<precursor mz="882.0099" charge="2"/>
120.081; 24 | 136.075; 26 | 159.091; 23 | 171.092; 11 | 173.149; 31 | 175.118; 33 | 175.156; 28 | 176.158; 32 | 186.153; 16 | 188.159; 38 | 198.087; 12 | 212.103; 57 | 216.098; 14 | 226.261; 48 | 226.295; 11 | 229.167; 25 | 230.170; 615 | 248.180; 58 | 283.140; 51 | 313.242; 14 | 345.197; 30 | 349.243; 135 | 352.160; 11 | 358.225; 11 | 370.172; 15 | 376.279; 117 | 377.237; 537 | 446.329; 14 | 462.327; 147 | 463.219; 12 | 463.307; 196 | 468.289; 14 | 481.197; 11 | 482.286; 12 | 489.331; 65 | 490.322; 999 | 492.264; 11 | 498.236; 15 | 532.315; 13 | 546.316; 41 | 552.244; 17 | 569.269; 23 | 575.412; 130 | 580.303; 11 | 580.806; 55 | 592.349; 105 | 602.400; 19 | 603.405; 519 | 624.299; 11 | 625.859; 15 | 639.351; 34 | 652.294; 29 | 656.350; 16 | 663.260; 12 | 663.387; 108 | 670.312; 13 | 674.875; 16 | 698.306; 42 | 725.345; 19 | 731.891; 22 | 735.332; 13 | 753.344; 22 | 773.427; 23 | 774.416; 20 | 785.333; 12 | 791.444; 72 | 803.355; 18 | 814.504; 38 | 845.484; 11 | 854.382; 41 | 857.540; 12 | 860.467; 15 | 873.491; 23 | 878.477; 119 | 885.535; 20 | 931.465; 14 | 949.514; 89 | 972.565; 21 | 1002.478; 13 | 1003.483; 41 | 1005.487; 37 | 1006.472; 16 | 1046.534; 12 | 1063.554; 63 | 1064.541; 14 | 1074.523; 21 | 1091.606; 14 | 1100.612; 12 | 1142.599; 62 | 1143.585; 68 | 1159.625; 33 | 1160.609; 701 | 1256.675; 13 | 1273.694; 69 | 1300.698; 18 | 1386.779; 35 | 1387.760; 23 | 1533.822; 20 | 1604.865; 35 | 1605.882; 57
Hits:
  [+229.1629]-FLIPNASQAESK[+229.1629]: firm
Modified residues: a TMT 6/10/11-plex tag on the N-terminus and a TMT 6/10/11-plex tag on K12 | Elemental formula: C74[13C]8H133N17[15N]2O23 | Calculated mass: 1762.0031 Da | Matched intensity: 79% | Backbone bonds with an ion: 11 of 11 | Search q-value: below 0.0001 | Observed mass: 1762.005 Da | Residues whose order the peaks leave open: none
Ions assigned: imm F 120.081; internal SQ-18 198.087; internal PN 212.103; internal SQ 216.098; cleaved tag 230.170; internal PNA 283.140; a(1) 349.243; internal PNAS 370.172; y(1) 376.279; b(1) 377.237; a(2) 462.327; y(2) 463.307; b(2) 490.322; internal PNASQA 569.269; a(3) 575.412; y(9)(2+) 580.806; y(3) 592.349; b(3) 603.405; y(4) 663.387; y(5)-18 773.427; y(5)-17 774.416; y(5) 791.444; b(5) 814.504; a(6) 857.540; y(6)-18 860.467; precursor-17(2+) 873.491; y(6) 878.477; b(6) 885.535; y(7) 949.514; b(7) 972.565; y(8)-17 1046.534; y(8) 1063.554; y(9)-18 1142.599; y(9)-17 1143.585; y(9) 1160.609; y(10)-17 1256.675; y(10) 1273.694; b(10) 1300.698; y(11) 1386.779

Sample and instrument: Sampled organism(s): Homo sapiens. Conditions of this sample: strain: SaOS-2; material: osteosarcoma cells; tmt mix: MST4 overexpression and empty vector control, three replicates each. The proteins were cleaved with trypsin. Peptides were fragmented with HCD and the spectra were recorded on Orbitrap Fusion.